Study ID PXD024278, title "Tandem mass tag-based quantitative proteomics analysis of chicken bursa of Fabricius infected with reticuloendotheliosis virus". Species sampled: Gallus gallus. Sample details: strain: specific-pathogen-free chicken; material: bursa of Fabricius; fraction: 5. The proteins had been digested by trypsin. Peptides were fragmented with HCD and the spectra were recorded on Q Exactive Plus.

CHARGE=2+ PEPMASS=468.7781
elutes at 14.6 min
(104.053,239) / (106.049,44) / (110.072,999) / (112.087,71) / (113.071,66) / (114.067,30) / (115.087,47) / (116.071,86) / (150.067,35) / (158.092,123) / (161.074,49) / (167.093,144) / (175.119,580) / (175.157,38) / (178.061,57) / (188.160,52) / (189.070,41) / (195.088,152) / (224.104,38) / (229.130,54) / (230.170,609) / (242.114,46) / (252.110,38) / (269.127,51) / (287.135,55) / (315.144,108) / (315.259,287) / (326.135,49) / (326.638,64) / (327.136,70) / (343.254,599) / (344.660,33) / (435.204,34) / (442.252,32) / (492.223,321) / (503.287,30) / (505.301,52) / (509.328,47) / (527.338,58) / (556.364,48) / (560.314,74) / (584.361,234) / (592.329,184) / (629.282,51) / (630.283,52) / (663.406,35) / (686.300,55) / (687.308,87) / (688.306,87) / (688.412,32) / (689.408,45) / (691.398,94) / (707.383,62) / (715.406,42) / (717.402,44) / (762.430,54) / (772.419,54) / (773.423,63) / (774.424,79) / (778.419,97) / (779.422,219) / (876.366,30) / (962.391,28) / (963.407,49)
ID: (+229.16)-FGASVAR (0.99)
Modifications: a TMT 6/10/11-plex tag on the N-terminus | Calculated mass: 935.5392 Da | Protein match: Integrin subunit alpha D (ITGAD, A0A8V0Z045) | Location: 669-675 | Taxon: Gallus gallus | Order taken from the database: G2-A3
What each peak is: 175.119 y1 | 560.314 y6 | 505.301 b3 | 592.329 b4 | 691.398 b5 | 762.430 b6 | 158.092 y1-NH3 | 229.130 y2-NH3 | 663.406 a5 | 112.087 Imm-R-NH3 | 230.170 whole tag
Looks chimeric with: (+229.16)-IPSGMGHGMER/3 at m/z 467.57, with 435.204 y3 | 492.223 y4 | 527.338 b3 | 584.361 b4 | 629.282 y5 | 686.300 y6 | 715.406 b5 | 772.419 b6